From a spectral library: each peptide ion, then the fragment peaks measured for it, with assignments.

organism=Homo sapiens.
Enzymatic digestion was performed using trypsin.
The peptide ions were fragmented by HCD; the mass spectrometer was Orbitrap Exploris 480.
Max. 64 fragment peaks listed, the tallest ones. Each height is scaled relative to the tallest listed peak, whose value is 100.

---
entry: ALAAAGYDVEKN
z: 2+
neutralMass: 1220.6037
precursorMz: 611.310
mz: [129.103, 136.076, 143.082, 147.113, 148.236, 155.118, 157.134, 167.119, 169.098, 185.129, 187.108, 203.122, 211.145, 214.120, 226.119, 226.685, 226.714, 234.146, 240.135, 256.167, 258.145, 261.157, 282.181, 285.158, 299.208, 327.205, 336.121, 338.185, 346.144, 370.248, 372.192, 390.201, 407.153, 435.190, 478.196, 489.270, 507.439, 519.203, 604.297, 635.274, 649.325, 738.418, 767.368, 807.365, 824.383, 855.915, 895.423, 966.453, 1037.496]
intensity: [44.21, 8.79, 13.94, 6.30, 4.26, 5.62, 92.63, 4.24, 6.04, 100.00, 3.85, 8.51, 13.12, 15.42, 4.32, 12.46, 8.33, 8.86, 26.46, 58.45, 4.82, 32.64, 6.47, 10.91, 12.67, 18.24, 17.96, 19.13, 8.02, 6.18, 6.28, 16.33, 7.06, 6.45, 4.27, 8.95, 4.76, 6.30, 13.82, 9.45, 18.19, 5.66, 7.08, 5.72, 33.98, 5.27, 37.04, 15.77, 30.66]
ion: [null, "immonium Y", "internal AA", null, null, null, "a2", "b2-H2O", null, "b2", null, null, null, "internal AAA", null, null, null, null, "internal EK-H2O", "b3", "internal EK", "y2", null, null, "a4", "b4", "internal GYD", null, null, null, "y3-H2O", "y3", null, "internal GYDV", null, "y4", null, null, "y5", null, null, null, "y6", null, "y7", null, "y8", "y9", "y10"]
ID confidence: 0.99

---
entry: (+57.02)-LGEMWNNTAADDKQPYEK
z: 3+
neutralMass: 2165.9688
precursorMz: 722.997
mz: [129.103, 130.088, 143.118, 147.113, 159.093, 171.113, 200.141, 226.682, 226.707, 228.137, 233.130, 256.899, 300.158, 356.078, 357.178, 536.275, 581.266, 646.329, 647.321, 697.944, 1023.514, 1093.520, 1164.570, 1265.610, 1337.520, 1363.176, 1493.678, 1600.503, 1855.788]
intensity: [18.84, 6.19, 100.00, 8.23, 17.16, 9.66, 11.15, 8.00, 16.31, 18.08, 9.51, 5.45, 12.76, 6.26, 19.48, 49.51, 7.37, 6.46, 7.03, 7.90, 7.64, 12.40, 14.14, 8.53, 6.88, 9.70, 7.51, 8.15, 8.86]
ion: ["y1-H2O", "y1-NH3", "a1", "y1", "immonium W", "b1", "a2", null, null, "b2", null, null, null, null, "b3", "y4", null, "y5-H2O", null, null, null, "y9", "y10", "y11", null, null, "y13", null, null]
ID confidence: 0.85

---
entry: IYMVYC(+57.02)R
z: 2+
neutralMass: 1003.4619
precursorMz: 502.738
mz: [120.017, 120.081, 121.370, 129.103, 136.076, 161.671, 175.120, 226.687, 249.160, 277.156, 318.127, 361.675, 407.612, 481.189, 498.216, 597.287, 728.324, 891.397, 892.388]
intensity: [7.00, 15.37, 8.29, 11.64, 85.64, 8.12, 23.74, 38.33, 47.05, 18.85, 10.28, 7.89, 8.53, 7.70, 26.66, 31.08, 100.00, 38.67, 12.09]
ion: [null, null, null, null, "immonium Y", null, "y1", null, "a2", "b2", "y2-NH3", null, null, "y3-NH3", "y3", "y4", "y5", "y6", null]
ID confidence: 0.99

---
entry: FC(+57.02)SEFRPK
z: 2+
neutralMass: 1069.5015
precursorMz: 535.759
mz: [120.081, 120.091, 129.103, 133.044, 139.787, 165.103, 191.118, 218.152, 226.686, 244.165, 280.113, 281.789, 291.083, 304.131, 308.107, 400.268, 453.216, 453.708, 462.223, 520.254, 547.339, 635.317, 659.371, 676.378, 746.398, 763.414, 824.693, 906.429, 923.445, 1033.007]
intensity: [100.00, 7.37, 7.35, 9.75, 5.41, 68.36, 12.48, 6.74, 15.33, 10.78, 13.39, 5.50, 7.29, 6.61, 13.65, 6.79, 7.30, 6.11, 10.37, 10.28, 24.52, 11.13, 6.36, 18.46, 9.86, 95.21, 6.78, 7.69, 29.22, 5.82]
ion: ["immonium F", null, "y1-H2O", "immonium C(cam)", null, null, null, null, null, "y2", "a2", null, null, null, "b2", "y3", "y7-H2O++", "b7-H2O++", "y7++", "internal SEFR", "y4", null, null, "y5", null, "y6", null, "y7-NH3", "y7", null]
ID confidence: 0.99

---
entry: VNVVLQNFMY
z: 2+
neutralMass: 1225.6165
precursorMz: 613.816
mz: [120.081, 133.086, 136.076, 165.056, 173.130, 180.469, 182.082, 186.125, 197.093, 197.128, 201.125, 214.120, 226.702, 234.125, 242.151, 243.110, 262.122, 301.131, 313.123, 313.188, 341.192, 342.203, 356.191, 373.156, 412.254, 417.766, 426.276, 493.234, 565.250, 593.805, 638.392, 695.530, 824.713, 834.526, 864.893]
intensity: [100.00, 12.65, 52.83, 34.77, 15.03, 8.89, 32.81, 11.66, 12.60, 12.23, 13.22, 80.96, 81.45, 13.07, 13.83, 12.71, 9.70, 14.39, 16.04, 58.01, 16.69, 11.85, 12.29, 10.93, 17.60, 14.55, 16.58, 10.14, 11.42, 11.88, 13.96, 9.77, 13.11, 12.57, 12.89]
ion: ["immonium F", null, "immonium Y", null, null, null, "y1", "a2", "b2-NH3", null, null, "b2", null, "internal NF-CO", "internal LQ", "internal QN", "internal NF", null, "y2", "b3", null, null, "internal LQN", null, "b4", null, "internal NVVL", null, null, null, null, null, null, null, null]
ID confidence: 0.99